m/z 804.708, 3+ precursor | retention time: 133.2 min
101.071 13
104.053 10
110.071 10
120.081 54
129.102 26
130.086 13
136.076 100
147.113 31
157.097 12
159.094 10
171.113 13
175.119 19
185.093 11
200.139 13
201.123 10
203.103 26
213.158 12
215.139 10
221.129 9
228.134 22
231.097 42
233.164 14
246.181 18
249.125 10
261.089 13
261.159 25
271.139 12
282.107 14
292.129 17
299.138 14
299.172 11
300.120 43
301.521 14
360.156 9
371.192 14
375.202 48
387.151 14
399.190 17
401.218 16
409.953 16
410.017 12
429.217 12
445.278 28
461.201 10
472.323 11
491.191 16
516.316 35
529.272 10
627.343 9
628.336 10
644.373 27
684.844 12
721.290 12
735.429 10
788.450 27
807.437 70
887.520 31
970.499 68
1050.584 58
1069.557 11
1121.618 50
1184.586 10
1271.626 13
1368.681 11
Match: TEMEFTFASPSDVYYQAAQVK
Match probability: 99%
Runners-up: n/a
Mods: none
Calculated mass: 2411.0991 Da
Explained intensity: 62%
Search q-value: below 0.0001
Peak labels: 147.113 -> y1, 246.181 -> y2, 445.278 -> y4, 516.316 -> y5, 644.373 -> y6, 807.437 -> y7, 970.499 -> y8, 1184.586 -> y10, 1271.626 -> y11, 1368.681 -> y12, 684.844 -> y12^2+, 231.097 -> b2, 129.102 -> y1-H2O, 130.086 -> y1-NH3, 627.343 -> y6-NH3, 721.290 -> b6-H2O, 203.103 -> a2, 157.097 -> SP-CO internal, 185.093 -> SP internal, 200.139 -> QV-CO internal, 221.129 -> FT-CO internal, 228.134 -> QV internal, 249.125 -> FT internal, 261.089 -> EM internal, 271.139 -> QAA internal, 282.107 -> PSD-H2O internal, 292.129 -> YQ internal, 299.172 -> AQV internal, 300.120 -> PSD internal, 387.151 -> SPSD internal, 399.190 -> PSDV internal, 101.071 -> immonium Q, 104.053 -> immonium M, 120.081 -> immonium F, 136.076 -> immonium Y

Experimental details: The sample was prepared from Dreissena rostriformis bugensis. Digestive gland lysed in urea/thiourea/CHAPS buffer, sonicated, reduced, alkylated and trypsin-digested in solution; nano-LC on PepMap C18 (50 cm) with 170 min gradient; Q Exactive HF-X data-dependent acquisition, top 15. Recorded for this sample: material: digestive gland. Protease: trypsin. Instrument of acquisition: Q Exactive HF-X.